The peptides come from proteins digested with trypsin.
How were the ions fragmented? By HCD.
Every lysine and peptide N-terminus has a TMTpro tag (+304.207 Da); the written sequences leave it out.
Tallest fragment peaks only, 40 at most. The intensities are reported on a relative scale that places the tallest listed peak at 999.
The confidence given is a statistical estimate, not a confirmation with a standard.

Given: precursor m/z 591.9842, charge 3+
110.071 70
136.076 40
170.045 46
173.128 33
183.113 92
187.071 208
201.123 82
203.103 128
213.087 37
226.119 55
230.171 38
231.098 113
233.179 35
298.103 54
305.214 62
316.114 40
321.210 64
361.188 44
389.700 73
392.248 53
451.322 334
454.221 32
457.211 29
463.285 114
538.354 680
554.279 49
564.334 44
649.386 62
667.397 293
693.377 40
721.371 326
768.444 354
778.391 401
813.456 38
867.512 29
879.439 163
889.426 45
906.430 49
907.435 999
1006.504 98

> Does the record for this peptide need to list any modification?
No, there is none to report.

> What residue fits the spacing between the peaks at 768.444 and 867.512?
The distance between the peaks is 99.068, which fits the residue mass of valine (V), 99.068.

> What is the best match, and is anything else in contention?
SAEEGEVTESK
Conf.: confident

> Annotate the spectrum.
173.128: int(VT-CO), 183.113: int(VT-H2O), 187.071: int(EG), 201.123: int(VT), 203.103: int(TE-CO), 213.087: int(TE-H2O), 231.098: int(TE), 298.103: int(EEG-H2O), 305.214: intact tag, 316.114: int(EEG), 392.248: b1, 451.322: y1, 463.285: b2, 538.354: y2, 564.334: a3, 649.386: y3-H2O, 667.397: y3, 693.377: a4, 721.371: b4, 768.444: y4, 778.391: b5, 867.512: y5, 879.439: a6, 889.426: b6-H2O, 907.435: b6, 1006.504: b7

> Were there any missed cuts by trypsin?
Zero.

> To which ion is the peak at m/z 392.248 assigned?
mz=392.248; ion=b1; description=the first residue (S), charge 1+